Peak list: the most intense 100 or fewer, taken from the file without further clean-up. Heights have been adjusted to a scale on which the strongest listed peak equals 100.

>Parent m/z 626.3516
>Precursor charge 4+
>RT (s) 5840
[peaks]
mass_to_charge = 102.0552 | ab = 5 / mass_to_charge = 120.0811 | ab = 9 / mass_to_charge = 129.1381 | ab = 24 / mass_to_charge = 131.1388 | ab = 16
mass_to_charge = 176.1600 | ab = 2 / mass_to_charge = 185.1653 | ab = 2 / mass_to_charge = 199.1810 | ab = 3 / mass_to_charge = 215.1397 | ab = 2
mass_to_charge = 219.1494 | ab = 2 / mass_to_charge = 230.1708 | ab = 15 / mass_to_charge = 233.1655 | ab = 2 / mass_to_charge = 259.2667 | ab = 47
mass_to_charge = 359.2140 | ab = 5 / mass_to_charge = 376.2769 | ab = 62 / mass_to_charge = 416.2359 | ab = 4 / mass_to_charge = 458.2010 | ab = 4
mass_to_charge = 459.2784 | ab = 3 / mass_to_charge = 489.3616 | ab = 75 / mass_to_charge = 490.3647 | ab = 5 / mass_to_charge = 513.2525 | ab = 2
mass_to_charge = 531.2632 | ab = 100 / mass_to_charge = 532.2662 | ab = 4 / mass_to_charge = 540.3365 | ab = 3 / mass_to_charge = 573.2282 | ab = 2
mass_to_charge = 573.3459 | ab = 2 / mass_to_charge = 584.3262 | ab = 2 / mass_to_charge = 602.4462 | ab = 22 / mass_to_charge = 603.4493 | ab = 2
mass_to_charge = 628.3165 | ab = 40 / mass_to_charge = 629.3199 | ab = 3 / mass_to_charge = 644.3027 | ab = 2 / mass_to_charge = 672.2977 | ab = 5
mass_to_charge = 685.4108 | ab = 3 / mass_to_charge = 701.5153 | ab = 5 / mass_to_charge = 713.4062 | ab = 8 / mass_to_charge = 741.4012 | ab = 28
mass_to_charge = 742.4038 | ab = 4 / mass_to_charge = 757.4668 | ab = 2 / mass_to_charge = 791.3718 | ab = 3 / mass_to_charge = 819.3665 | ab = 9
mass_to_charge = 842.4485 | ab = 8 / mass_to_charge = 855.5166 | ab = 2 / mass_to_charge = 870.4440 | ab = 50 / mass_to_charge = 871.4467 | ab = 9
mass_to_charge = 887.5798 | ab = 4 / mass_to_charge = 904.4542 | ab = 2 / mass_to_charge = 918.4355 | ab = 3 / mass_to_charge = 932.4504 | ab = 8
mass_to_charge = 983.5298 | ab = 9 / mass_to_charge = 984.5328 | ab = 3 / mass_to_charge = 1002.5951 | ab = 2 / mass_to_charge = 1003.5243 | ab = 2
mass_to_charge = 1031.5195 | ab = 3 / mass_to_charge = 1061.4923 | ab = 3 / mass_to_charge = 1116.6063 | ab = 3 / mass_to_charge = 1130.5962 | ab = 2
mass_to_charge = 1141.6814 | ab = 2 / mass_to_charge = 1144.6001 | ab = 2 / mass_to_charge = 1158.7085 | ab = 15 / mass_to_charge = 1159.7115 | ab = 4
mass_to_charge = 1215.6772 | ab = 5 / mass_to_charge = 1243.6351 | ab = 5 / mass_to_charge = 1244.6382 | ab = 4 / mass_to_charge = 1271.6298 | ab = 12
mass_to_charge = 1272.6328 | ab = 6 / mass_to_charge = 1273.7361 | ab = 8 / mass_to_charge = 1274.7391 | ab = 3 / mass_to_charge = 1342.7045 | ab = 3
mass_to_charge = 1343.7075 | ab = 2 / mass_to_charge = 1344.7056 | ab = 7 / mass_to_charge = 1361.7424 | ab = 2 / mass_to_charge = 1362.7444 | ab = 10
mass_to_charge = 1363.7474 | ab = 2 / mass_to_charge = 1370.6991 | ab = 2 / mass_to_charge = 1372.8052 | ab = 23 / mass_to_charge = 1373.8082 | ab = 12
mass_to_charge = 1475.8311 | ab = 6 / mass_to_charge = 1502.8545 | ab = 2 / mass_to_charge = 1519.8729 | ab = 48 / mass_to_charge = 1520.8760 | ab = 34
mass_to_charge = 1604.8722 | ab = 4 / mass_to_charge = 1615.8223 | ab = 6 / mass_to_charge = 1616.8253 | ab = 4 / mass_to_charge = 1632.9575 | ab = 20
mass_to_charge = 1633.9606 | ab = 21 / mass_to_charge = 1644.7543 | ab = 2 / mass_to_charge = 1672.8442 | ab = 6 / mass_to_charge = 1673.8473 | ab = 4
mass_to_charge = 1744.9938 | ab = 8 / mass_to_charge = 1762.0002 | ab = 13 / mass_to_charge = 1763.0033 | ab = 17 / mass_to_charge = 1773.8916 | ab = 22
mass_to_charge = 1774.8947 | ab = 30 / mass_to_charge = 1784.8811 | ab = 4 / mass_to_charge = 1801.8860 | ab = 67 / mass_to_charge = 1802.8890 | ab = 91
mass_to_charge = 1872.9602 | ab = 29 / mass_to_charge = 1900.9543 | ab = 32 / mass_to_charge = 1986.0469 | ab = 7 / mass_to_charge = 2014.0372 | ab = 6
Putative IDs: {"(+229.16)-EGDPLEIFVDRDGEVILK(+229.16)": 0.99}
Monoisotopic mass: 2501.3783 Da | Intensity explained: 84% | Bond coverage: 16 of 17 | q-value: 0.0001
Ions assigned:
* 102.0552 = imm E
* 120.0811 = imm F
* 129.1381 = tag reporter
* 131.1388 = tag reporter
* 230.1708 = cleaved tag
* 359.2140 = b1
* 376.2769 = y1
* 416.2359 = b2
* 458.2010 = RDGE internal
* 489.3616 = y2
* 490.3647 = y2 13C
* 513.2525 = b3-H2O
* 531.2632 = b3
* 532.2662 = b3 13C
* 602.4462 = y3
* 603.4493 = y3 13C
* 628.3165 = b4
* 629.3199 = b4 13C
* 701.5153 = y4
* 713.4062 = a5
* 741.4012 = b5
* 742.4038 = b5 13C
* 842.4485 = a6
* 870.4440 = b6
* 871.4467 = b6 13C
* 887.5798 = y6
* 983.5298 = b7
* 984.5328 = b7 13C
* 1130.5962 = b8
* 1141.6814 = y8-NH3
* 1158.7085 = y8
* 1159.7115 = y8 13C
* 1273.7361 = y9
* 1274.7391 = y9 13C
* 1344.7056 = b10
* 1372.8052 = y10
* 1373.8082 = y10 13C
* 1502.8545 = y11-NH3
* 1519.8729 = y11
* 1520.8760 = y11 13C
* 1615.8223 = b12
* 1616.8253 = b12 13C
* 1632.9575 = y12
* 1633.9606 = y12 13C
* 1672.8442 = b13
* 1673.8473 = b13 13C
* 1762.0002 = y13
* 1763.0033 = y13 13C
* 1773.8916 = a14
* 1774.8947 = a14 13C
* 1801.8860 = b14
* 1802.8890 = b14 13C
* 1872.9602 = a15
* 1900.9543 = b15
* 1986.0469 = a16
* 2014.0372 = b16

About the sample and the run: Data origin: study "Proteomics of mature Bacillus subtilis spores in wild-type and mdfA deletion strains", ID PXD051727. The biological material was derived from Bacillus subtilis PY79. Cleavage enzyme: trypsin. Measured on Orbitrap Fusion.